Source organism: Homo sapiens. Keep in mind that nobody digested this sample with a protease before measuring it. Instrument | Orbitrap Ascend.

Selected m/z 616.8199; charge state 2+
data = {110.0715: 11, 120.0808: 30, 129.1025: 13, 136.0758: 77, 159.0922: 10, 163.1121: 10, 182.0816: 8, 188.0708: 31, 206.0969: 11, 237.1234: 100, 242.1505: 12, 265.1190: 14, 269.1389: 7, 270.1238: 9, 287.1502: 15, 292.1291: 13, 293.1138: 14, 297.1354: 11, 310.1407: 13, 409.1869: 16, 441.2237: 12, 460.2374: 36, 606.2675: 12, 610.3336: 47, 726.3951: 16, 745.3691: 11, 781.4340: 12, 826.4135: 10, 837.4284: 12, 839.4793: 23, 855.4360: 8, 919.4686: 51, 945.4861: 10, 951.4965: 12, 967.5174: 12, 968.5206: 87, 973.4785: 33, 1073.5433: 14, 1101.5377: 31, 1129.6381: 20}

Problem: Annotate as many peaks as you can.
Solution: imm(F) 120.0808, imm(Y) 136.0758, a2 237.1234, y2-H2O 242.1505, b2 265.1190, int YE 293.1138, y5 726.3951, b6 826.4135, y6 839.4793, a7 945.4861, y7-NH3 951.4965, y7 968.5206, b7 973.4785, a8 1073.5433, b8 1101.5377

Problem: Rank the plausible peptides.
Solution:
1. TYELRYFQI, 0.99

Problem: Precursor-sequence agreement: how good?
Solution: Expected m/z 616.8191; deviation +1.2 ppm.